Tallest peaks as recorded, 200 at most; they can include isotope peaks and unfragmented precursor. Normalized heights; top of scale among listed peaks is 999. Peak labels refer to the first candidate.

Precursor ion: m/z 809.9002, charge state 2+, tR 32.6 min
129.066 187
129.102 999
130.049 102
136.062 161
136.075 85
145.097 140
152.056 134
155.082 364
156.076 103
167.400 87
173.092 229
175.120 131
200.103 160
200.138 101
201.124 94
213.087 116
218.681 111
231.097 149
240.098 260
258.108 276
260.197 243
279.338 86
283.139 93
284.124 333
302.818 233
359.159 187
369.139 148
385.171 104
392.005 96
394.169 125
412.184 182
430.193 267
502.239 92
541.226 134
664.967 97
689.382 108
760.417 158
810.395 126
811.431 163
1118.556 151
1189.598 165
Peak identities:
260.197: y(2)
689.382: y(6)
760.417: y(7)
1189.598: y(11)
173.092: b(2)
430.193: b(4)
155.082: b(2)-H2O
284.124: b(3)-H2O
412.184: b(4)-H2O
145.097: a(2)
359.159: int. TEQ
Best hit: ATEQATEQATEQAKL
Conf.: probable
Modifications: none
Calculated monoisotopic mass: 1617.7846 Da
Precursor mass error: +0.8 ppm
Bond coverage: 5 of 14
Protein match: Glutathione peroxidase (ALT_1573, A0AAN5YS62)
Neutral mass: 1617.786 Da
Peptide ends: one end was not made by the enzyme
Stretches of unproven order: A1-T2, E3-Q4, A5-Q8, T10-A13, K14-L15

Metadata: Proteins were subjected to digestion with trypsin. Data acquired on Q Exactive HF.